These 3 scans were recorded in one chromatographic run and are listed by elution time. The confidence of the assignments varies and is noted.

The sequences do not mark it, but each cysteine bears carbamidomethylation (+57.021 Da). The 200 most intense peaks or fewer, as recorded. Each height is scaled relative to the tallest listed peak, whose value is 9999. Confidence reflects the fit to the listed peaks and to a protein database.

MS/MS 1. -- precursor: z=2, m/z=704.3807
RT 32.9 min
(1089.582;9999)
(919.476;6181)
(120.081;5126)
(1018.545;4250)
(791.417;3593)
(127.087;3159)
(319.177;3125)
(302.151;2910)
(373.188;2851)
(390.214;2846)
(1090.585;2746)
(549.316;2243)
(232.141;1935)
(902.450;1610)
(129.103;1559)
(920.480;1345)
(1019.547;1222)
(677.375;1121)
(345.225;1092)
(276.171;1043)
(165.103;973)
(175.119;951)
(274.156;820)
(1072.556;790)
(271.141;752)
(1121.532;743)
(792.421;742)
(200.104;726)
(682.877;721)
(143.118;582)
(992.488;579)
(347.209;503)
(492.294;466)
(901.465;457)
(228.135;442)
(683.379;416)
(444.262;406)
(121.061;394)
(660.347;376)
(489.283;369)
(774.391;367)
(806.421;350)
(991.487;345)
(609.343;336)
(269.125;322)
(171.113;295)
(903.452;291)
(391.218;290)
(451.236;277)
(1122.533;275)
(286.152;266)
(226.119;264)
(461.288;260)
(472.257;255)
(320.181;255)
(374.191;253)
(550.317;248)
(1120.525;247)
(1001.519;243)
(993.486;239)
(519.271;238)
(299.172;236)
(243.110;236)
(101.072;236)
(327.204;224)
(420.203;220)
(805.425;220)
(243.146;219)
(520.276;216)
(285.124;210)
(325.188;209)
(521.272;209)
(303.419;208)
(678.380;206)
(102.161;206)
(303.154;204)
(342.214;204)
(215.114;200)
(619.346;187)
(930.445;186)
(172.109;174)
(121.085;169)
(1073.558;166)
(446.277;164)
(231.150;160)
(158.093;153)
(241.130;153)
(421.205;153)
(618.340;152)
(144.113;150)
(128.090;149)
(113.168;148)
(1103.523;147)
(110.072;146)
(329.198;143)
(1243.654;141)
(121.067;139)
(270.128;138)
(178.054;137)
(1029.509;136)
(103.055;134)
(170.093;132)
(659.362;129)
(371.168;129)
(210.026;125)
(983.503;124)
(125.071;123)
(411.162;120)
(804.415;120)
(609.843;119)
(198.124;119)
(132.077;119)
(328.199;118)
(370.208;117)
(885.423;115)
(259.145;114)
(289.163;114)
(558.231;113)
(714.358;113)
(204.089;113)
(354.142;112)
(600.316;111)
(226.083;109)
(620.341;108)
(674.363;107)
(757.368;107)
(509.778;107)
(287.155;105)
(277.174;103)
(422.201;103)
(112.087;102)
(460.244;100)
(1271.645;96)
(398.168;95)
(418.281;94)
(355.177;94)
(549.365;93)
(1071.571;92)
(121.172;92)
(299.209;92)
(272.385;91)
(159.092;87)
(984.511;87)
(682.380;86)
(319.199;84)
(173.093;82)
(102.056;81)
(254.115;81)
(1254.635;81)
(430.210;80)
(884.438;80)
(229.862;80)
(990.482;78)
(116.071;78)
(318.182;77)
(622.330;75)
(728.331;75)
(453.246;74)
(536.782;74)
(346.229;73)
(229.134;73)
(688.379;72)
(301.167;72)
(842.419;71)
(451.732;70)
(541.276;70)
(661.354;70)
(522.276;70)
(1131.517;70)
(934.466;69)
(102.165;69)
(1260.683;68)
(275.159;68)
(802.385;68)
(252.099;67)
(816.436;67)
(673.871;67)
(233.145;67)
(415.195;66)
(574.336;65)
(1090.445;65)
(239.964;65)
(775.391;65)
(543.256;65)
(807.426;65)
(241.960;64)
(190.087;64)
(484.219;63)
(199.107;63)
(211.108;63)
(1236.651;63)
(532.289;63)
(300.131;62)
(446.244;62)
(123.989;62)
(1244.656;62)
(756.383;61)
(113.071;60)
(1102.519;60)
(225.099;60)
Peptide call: FK[Carbamyl]AVQNQGFLGR, 0.80; or [Carbamyl]-FKAVQNQGFLGR, 0.05
These differ only in where the modification sits.
Fragment annotation for the leading candidate: 1089.582 [y10]; 919.476 [y8]; 120.081 [F immonium]; 1018.545 [y9]; 791.417 [y7]; 319.177 [b2]; 302.151 [b2-NH3]; 373.188 [b3-NH3]; 390.214 [b3]; 1090.585 [y10 isotope]; 549.316 [y5]; 232.141 [y2]; 902.450 [y8-NH3]; 920.480 [y8 isotope]; 1019.547 [y9 isotope]; 677.375 [y6]; 345.225 [y3]; 175.119 [y1]; 1072.556 [y10-NH3]; 792.421 [y7 isotope]; 143.118 [internal-AV-CO]; 492.294 [y4]; 228.135 [internal-VQ]; 660.347 [y6-NH3]; 489.283 [b4]; 774.391 [y7-NH3]; 171.113 [internal-AV]; 903.452 [y8-NH3 isotope]; 391.218 [b3 isotope]; 461.288 [a4]; 472.257 [b4-NH3]; 320.181 [b2 isotope]; 374.191 [b3-NH3 isotope]; 550.317 [y5 isotope]; 1001.519 [y9-NH3]; 299.172 [internal-AVQ]; 243.110 [internal-QN]; 101.072 [Q immonium]; 243.146 [internal-K[Carbamyl]A]; 678.380 [y6 isotope]; 303.154 [b2-NH3 isotope]; 342.214 [internal-K[Carbamyl]AV]; 215.114 [y2-NH3]; 121.085 [F immonium isotope]; 1073.558 [y10-NH3 isotope]; 158.093 [y1-NH3]; 1243.654 [y11-NH3]; 371.168 [internal-QNQ]; 328.199 [y3-NH3]; 714.358 [b6-NH3]; 600.316 [b5-NH3]; 509.778 [y9^2+]; 112.087 [R-NH3 immonium]; 460.244 [y8^2+]; 318.182 [internal-GFL]; 622.330 [y11-NH3^2+]; 536.782 [y10-NH3^2+]; 346.229 [y3 isotope]; 301.167 [b2-H2O]; 842.419 [b7-NH3]; 451.732 [y8-NH3^2+]; 661.354 [y6-NH3 isotope]; 1260.683 [y11]; 233.145 [y2 isotope]; 775.391 [y7-NH3 isotope]; 532.289 [y5-NH3]; 300.131 [internal-NQG]; 446.244 [internal-QGFL]; 1244.656 [y11-NH3 isotope]

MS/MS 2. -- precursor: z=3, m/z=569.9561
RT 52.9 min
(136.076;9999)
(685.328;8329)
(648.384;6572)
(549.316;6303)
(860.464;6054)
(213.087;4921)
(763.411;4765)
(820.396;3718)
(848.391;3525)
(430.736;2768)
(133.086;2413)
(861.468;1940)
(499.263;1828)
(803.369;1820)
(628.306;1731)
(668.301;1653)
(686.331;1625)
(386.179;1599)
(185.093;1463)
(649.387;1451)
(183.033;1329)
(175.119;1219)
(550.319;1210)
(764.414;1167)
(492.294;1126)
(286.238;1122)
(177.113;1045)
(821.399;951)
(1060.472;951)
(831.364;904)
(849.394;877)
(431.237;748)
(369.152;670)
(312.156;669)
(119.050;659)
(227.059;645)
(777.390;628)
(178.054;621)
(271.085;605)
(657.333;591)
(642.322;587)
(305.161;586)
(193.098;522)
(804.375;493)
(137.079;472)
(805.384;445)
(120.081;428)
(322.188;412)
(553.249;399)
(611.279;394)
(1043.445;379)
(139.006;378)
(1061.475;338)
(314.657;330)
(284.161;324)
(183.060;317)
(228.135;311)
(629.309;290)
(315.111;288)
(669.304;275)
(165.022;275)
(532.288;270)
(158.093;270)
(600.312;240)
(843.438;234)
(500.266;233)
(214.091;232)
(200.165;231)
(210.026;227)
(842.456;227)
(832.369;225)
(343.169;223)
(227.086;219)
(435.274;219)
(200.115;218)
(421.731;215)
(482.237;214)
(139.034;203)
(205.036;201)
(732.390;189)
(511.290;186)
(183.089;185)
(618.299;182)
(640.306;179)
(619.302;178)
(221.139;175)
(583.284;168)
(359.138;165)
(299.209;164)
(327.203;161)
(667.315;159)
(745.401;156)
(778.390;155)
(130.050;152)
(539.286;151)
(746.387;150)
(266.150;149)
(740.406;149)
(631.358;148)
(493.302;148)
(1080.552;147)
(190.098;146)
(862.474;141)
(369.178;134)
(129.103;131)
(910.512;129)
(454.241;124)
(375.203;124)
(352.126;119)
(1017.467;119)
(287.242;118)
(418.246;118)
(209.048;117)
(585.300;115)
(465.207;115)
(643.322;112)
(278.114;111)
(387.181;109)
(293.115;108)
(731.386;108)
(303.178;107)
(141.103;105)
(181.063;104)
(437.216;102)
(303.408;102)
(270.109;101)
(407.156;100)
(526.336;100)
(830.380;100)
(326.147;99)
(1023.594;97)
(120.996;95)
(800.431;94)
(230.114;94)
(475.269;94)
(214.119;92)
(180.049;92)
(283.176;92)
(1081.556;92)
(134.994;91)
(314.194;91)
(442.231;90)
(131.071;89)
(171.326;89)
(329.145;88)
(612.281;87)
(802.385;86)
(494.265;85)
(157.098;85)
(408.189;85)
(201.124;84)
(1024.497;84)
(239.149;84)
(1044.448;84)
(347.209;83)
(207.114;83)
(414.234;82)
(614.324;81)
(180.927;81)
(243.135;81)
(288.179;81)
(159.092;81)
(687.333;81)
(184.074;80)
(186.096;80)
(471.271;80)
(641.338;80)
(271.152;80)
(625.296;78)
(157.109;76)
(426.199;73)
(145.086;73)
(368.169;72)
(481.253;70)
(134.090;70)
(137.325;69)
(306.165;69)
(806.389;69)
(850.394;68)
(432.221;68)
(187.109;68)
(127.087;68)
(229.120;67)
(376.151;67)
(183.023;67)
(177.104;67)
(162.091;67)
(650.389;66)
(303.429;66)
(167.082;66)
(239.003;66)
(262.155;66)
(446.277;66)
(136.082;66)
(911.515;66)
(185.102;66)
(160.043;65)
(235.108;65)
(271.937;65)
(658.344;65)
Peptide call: [Carbamyl]-RADIEGYPDVGGLFR, 0.90
Molecular formula: C75H114N22O24
Precursor mass error: +5.2 ppm
Fragment annotation: 136.076 [Y immonium]; 685.328 [b6]; 648.384 [y6]; 549.316 [y5]; 860.464 [y8]; 213.087 [internal-PD]; 763.411 [y7]; 820.396 [a7]; 848.391 [b7]; 430.736 [y8^2+]; 861.468 [y8 isotope]; 499.263 [b4]; 628.306 [b5]; 668.301 [b6-NH3]; 686.331 [b6 isotope]; 386.179 [b3]; 185.093 [internal-PD-CO]; 649.387 [y6 isotope]; 175.119 [y1]; 550.319 [y5 isotope]; 764.414 [y7 isotope]; 492.294 [y4]; 821.399 [a7 isotope]; 1060.472 [b9]; 831.364 [b7-NH3]; 849.394 [b7 isotope]; 431.237 [y8^2+ isotope]; 369.152 [b3-NH3]; 312.156 [internal-PDV]; 657.333 [a6]; 305.161 [y2-NH3]; 137.079 [Y immonium isotope]; 120.081 [F immonium]; 322.188 [y2]; 611.279 [b5-NH3]; 1043.445 [b9-NH3]; 1061.475 [b9 isotope]; 314.657 [b5^2+]; 228.135 [internal-GGL]; 629.309 [b5 isotope]; 669.304 [b6-NH3 isotope]; 532.288 [y5-NH3]; 158.093 [y1-NH3]; 600.312 [a5]; 843.438 [y8-NH3]; 500.266 [b4 isotope]; 214.091 [internal-PD isotope]; 842.456 [y8-H2O]; 832.369 [b7-NH3 isotope]; 343.169 [b6^2+]; 435.274 [y3]; 200.115 [b1]; 421.731 [y8-H2O^2+]; 482.237 [b4-NH3]; 327.203 [internal-VGGL]; 667.315 [b6-H2O]; 745.401 [y7-H2O]; 539.286 [internal-PDVGGL]; 746.387 [y7-NH3]; 631.358 [y6-NH3]; 493.302 [y4 isotope]; 1080.552 [y10]; 862.474 [y8 2nd isotope]; 369.178 [internal-PDVG]; 129.103 [internal-VG-CO]; 375.203 [internal-GGLF]; 418.246 [y3-NH3]; 387.181 [b3 isotope]; 830.380 [b7-H2O]; 475.269 [y4-NH3]; 214.119 [internal-VGG]; 1081.556 [y10 isotope]; 329.145 [internal-DVGG]; 612.281 [b5-NH3 isotope]; 157.098 [internal-VG]; 201.124 [internal-DI-CO]; 1044.448 [b9-NH3 isotope]; 243.135 [internal-IE]; 687.333 [b6 2nd isotope]; 186.096 [internal-PD-CO isotope]; 471.271 [a4]; 271.152 [b2]; 157.109 [y1-H2O]; 426.199 [internal-PDVGG]; 368.169 [b3-H2O]; 481.253 [b4-H2O]; 306.165 [y2-NH3 isotope]; 850.394 [b7 2nd isotope]; 229.120 [internal-DI]; 376.151 [internal-YPD]; 650.389 [y6 2nd isotope]

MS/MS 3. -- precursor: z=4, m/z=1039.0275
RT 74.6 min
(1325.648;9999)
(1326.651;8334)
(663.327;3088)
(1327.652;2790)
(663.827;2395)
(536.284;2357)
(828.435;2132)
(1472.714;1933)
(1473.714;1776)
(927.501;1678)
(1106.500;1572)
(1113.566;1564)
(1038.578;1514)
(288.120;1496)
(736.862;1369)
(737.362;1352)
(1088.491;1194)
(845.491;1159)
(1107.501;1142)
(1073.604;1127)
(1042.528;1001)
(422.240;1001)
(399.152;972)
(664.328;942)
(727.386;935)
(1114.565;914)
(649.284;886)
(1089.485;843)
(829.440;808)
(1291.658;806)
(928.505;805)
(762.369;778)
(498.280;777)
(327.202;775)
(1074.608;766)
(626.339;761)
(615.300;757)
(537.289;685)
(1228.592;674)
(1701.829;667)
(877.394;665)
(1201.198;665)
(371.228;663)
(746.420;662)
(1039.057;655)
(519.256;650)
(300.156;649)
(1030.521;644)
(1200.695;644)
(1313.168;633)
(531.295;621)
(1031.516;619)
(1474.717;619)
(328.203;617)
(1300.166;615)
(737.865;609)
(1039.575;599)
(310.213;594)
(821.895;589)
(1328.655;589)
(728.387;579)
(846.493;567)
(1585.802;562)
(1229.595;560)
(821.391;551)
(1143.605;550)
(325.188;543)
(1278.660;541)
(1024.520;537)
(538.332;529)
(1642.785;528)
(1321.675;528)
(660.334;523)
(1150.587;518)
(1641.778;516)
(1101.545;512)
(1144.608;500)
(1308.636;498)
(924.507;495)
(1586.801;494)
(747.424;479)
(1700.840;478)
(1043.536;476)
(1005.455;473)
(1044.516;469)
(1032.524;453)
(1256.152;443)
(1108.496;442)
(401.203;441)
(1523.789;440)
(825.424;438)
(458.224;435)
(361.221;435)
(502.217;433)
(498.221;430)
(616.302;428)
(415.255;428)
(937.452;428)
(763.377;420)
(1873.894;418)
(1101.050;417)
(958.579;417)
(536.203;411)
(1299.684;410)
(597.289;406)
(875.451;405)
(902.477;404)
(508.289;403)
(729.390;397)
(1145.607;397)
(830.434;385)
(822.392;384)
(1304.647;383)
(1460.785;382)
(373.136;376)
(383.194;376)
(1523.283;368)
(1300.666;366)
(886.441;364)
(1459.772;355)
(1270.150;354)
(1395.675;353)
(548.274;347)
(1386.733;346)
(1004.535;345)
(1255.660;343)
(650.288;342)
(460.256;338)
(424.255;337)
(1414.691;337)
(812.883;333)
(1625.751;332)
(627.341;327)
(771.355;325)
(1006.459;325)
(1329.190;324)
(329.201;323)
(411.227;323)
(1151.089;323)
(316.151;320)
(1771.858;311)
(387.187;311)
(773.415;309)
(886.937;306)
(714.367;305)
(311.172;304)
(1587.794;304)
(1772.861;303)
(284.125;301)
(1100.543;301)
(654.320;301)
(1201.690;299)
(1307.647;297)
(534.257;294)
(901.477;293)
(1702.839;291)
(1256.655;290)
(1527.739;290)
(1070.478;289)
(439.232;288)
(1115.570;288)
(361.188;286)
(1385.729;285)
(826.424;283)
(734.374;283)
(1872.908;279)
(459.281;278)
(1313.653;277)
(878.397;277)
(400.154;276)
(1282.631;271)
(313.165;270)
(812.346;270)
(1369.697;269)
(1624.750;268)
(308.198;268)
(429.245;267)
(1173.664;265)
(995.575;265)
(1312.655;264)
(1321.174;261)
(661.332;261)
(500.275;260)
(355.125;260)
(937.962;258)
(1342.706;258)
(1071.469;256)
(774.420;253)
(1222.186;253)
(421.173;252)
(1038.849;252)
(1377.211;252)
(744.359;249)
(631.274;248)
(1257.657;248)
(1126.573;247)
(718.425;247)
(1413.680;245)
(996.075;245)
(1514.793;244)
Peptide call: IYEGADLDQTPPINNPLVLDVTADLFPDADVTTGAHVSR isolated at M+3, 0.99
Molecular formula: C183H285N47O63
Fragment annotation: 1325.648 [y13]; 1326.651 [y13 isotope]; 663.327 [y13^2+]; 1327.652 [y13 2nd isotope]; 663.827 [y13^2+ isotope]; 536.284 [internal-PPINN]; 828.435 [y8]; 1472.714 [y14]; 1473.714 [y14 isotope]; 927.501 [y9]; 1106.500 [b10]; 1113.566 [y11]; 288.120 [internal-TAD]; 736.862 [y14^2+]; 737.362 [y14^2+ isotope]; 1088.491 [b10-H2O]; 1107.501 [b10 isotope]; 1042.528 [y10]; 422.240 [internal-PPIN]; 399.152 [internal-PDAD]; 664.328 [y13^2+ 2nd isotope]; 727.386 [y7]; 1114.565 [y11 isotope]; 649.284 [b6]; 1089.485 [b10-H2O isotope]; 829.440 [y8 isotope]; 928.505 [y9 isotope]; 762.369 [b7]; 498.280 [y4]; 626.339 [y6]; 537.289 [internal-PPINN isotope]; 1228.592 [y12]; 877.394 [b8]; 300.156 [internal-ADL]; 1474.717 [y14 2nd isotope]; 737.865 [y14^2+ 2nd isotope]; 310.213 [internal-PLV]; 1328.655 [y13 3rd isotope]; 728.387 [y7 isotope]; 1585.802 [y15]; 1229.595 [y12 isotope]; 325.188 [internal-PIN]; 1024.520 [y10-H2O]; 1642.785 [b15 isotope]; 1641.778 [b15]; 1101.545 [y21^2+ 2nd isotope]; 1586.801 [y15 isotope]; 1700.840 [y16]; 1043.536 [y10 isotope]; 1005.455 [b9]; 1108.496 [b10 2nd isotope]; 401.203 [internal-TADL]; 458.224 [internal-LDQT]; 361.221 [y3]; 498.221 [internal-PDADV]; 763.377 [b7 isotope]; 1101.050 [y21^2+ isotope]; 729.390 [y7 2nd isotope]; 373.136 [internal-EGAD]; 886.441 [y17^2+]; 1395.675 [b13-H2O]; 650.288 [b6 isotope]; 424.255 [internal-NPLV]; 1414.691 [b13 isotope]; 1625.751 [b15-NH3 isotope]; 627.341 [y6 isotope]; 1006.459 [b9 isotope]; 316.151 [internal-DVT]; 1771.858 [y17]; 387.187 [internal-DVTA]; 886.937 [y17^2+ isotope]; 1587.794 [y15 2nd isotope]; 1772.861 [y17 isotope]; 284.125 [internal-PDA]; 1100.543 [y21^2+]; 654.320 [y13-H2O^2+]; 1307.647 [y13-H2O]; 534.257 [b5]; 1527.739 [b14]; 439.232 [internal-PINN]; 1115.570 [y11 2nd isotope]; 734.374 [a7]; 1872.908 [y18]; 878.397 [b8 isotope]; 400.154 [internal-PDAD isotope]; 1624.750 [b15-NH3]; 308.198 [internal-PPI]; 421.173 [internal-YEGA]; 744.359 [b7-H2O]; 631.274 [b6-H2O]; 1413.680 [b13]

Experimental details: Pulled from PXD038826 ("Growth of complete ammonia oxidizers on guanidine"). In terms of species, the sample is from Candidatus Nitrospira inopinata. The digestion used trypsin. Acquired on Q Exactive HF with HCD.